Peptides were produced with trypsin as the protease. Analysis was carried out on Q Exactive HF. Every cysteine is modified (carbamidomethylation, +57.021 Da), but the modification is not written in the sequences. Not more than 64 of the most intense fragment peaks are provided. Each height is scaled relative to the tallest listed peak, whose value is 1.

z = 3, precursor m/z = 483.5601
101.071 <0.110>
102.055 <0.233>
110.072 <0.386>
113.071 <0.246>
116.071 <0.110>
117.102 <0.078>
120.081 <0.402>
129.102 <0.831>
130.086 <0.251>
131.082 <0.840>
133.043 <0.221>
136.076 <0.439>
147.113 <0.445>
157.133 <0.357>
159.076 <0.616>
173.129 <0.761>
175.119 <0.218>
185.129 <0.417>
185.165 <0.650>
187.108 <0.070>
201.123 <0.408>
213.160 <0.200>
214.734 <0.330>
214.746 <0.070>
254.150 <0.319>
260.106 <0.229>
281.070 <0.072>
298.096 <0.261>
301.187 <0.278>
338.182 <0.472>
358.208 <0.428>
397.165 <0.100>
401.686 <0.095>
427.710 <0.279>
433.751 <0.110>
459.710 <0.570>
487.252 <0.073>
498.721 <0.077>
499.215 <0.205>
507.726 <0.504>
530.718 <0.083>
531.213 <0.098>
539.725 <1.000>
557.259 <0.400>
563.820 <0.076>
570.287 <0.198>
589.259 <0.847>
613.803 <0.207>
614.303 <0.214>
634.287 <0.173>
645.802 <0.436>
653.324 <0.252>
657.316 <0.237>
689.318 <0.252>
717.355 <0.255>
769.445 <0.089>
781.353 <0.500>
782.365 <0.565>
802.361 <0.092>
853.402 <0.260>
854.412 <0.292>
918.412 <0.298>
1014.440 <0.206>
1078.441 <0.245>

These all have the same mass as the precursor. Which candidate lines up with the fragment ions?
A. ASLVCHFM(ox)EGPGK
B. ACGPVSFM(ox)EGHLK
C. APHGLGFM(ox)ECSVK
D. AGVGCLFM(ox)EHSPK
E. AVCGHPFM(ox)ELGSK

Answer: A (ASLVCHFM(ox)EGPGK). b and y ion matches: 14 for A, 2 for B, 2 for C, 2 for D and 2 for E.

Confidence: 99%
Matched peaks: 102.055 (imm E); 110.072 (imm H); 120.081 (imm F); 129.102 (y_1-H2O); 130.086 (y_1-NH3); 131.082 (a_2); 133.043 (imm C(cam)); 147.113 (y_1); 159.076 (b_2); 173.129 (int. SL-CO); 185.165 (int. LV-CO); 187.108 (y_2-NH3); 201.123 (int. SL); 213.160 (int. LV); 254.150 (b_3-H2O); 260.106 (int. VC); 298.096 (int. CH); 301.187 (y_3); 358.208 (y_4); 397.165 (int. VCH); 427.710 (y_8-CH4SO(2+)); 459.710 (y_8(2+)); 487.252 (y_5); 507.726 (y_9-CH4SO(2+)); 530.718 (y_9-H2O(2+)); 531.213 (y_9-NH3(2+)); 539.725 (y_9(2+)); 557.259 (y_10-CH4SO(2+)); 570.287 (y_6-CH4SO); 589.259 (y_10(2+)); 613.803 (y_11-CH4SO(2+)); 614.303 (y_11-CH4SO(2+) M+1); 634.287 (y_6); 645.802 (y_11(2+)); 657.316 (y_12-CH4SO(2+)); 689.318 (y_12(2+)); 717.355 (y_7-CH4SO); 781.353 (y_7); 854.412 (y_8-CH4SO); 918.412 (y_8); 1014.440 (y_9-CH4SO); 1078.441 (y_9)